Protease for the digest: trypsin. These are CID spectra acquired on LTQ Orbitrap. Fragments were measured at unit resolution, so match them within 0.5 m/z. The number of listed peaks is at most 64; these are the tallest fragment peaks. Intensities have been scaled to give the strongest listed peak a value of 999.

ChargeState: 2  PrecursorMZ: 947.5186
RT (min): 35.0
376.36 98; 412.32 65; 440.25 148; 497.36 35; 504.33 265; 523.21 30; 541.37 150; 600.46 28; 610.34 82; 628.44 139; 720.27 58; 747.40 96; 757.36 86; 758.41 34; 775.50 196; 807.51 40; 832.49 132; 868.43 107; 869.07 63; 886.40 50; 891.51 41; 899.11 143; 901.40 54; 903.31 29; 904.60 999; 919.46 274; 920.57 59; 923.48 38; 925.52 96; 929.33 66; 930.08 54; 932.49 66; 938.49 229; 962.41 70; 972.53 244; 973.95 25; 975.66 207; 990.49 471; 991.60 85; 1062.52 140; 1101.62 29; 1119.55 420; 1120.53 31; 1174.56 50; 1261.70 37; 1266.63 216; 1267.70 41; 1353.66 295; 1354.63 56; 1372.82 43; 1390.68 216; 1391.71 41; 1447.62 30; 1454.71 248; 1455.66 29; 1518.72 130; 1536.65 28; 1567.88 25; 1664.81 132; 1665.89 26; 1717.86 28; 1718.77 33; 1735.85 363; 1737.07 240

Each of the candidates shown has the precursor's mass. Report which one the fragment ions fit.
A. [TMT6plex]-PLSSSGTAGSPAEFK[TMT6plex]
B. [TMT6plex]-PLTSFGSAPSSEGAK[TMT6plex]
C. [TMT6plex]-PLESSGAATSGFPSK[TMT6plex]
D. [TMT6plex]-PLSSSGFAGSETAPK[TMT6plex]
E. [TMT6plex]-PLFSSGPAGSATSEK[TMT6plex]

Option B, [TMT6plex]-PLTSFGSAPSSEGAK[TMT6plex].

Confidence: secure, 99%
Explained peaks:
| m/z | ion |
|---|---|
| 376.36 | y(1) |
| 412.32 | a(2) |
| 440.25 | b(2) |
| 504.33 | y(3) |
| 541.37 | b(3) |
| 600.46 | a(4) |
| 610.34 | b(4)-H2O |
| 628.44 | b(4) |
| 720.27 | y(5) |
| 747.40 | a(5) |
| 757.36 | b(5)-H2O |
| 775.50 | b(5) |
| 807.51 | y(6) |
| 832.49 | b(6) |
| 886.40 | y(7)-H2O |
| 891.51 | a(7) |
| 901.40 | b(7)-H2O |
| 904.60 | y(7) |
| 919.46 | b(7) |
| 920.57 | b(7) M+1 |
| 938.49 | p-H2O 2+ |
| 972.53 | b(8)-H2O |
| 975.66 | y(8) |
| 990.49 | b(8) |
| 991.60 | b(8) M+1 |
| 1062.52 | y(9) |
| 1101.62 | y(10)-H2O |
| 1119.55 | y(10) |
| 1120.53 | y(10) M+1 |
| 1174.56 | b(10) |
| 1261.70 | b(11) |
| 1266.63 | y(11) |
| 1267.70 | y(11) M+1 |
| 1353.66 | y(12) |
| 1354.63 | y(12) M+1 |
| 1390.68 | b(12) |
| 1391.71 | b(12) M+1 |
| 1447.62 | b(13) |
| 1454.71 | y(13) |
| 1455.66 | y(13) M+1 |
| 1518.72 | b(14) |
| 1567.88 | y(14) |